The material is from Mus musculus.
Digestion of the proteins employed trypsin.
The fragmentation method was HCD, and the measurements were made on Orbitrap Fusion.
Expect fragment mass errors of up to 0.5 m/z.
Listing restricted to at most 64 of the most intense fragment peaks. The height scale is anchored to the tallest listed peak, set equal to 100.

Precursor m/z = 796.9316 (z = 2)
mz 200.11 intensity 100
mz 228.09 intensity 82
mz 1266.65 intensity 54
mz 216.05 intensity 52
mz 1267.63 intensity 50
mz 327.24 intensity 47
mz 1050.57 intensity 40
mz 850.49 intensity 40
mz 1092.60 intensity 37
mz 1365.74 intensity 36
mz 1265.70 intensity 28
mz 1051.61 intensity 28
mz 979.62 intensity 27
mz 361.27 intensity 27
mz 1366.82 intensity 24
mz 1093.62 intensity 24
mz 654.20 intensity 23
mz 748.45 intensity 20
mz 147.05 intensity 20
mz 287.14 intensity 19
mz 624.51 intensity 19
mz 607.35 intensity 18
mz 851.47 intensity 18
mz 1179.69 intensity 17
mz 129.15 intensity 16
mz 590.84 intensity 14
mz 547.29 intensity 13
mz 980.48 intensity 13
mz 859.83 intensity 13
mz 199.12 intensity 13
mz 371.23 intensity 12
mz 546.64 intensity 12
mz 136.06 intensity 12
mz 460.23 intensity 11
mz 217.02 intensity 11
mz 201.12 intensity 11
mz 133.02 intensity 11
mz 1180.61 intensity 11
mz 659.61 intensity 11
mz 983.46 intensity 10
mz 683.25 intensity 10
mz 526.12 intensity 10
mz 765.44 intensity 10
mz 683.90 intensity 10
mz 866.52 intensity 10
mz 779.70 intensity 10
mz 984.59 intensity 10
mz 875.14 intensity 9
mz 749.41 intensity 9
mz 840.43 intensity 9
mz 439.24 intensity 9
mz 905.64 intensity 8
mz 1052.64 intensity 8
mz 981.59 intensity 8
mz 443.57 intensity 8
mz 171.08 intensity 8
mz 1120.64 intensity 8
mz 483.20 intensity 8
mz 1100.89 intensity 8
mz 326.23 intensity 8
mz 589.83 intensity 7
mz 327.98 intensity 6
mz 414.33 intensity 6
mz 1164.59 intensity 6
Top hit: NIVSSPEVISKYEK
ID confidence: secure
Alternative assignments: none found
PTMs: none; Precursor error: +1.8 ppm; Intensity explained: 46%; From protein: Cullin-9 (Cul9, Q80TT8); Organism: Mus musculus; Precursor neutral mass: 1591.849 Da
Annotation:
- y1-H2O, 129.15
- immonium Y, 136.06
- y1, 147.05
- a2, 200.11
- b2, 228.09
- b3, 327.24
- b4, 414.33
- y3, 439.24
- b5-H2O, 483.20
- y9²⁺, 547.29
- y7, 866.52
- y9, 1092.60
- y9 iso1, 1093.62
- y10, 1179.69
- y10 iso1, 1180.61
- y11, 1266.65
- y11 iso1, 1267.63
- y12, 1365.74
- y12 iso1, 1366.82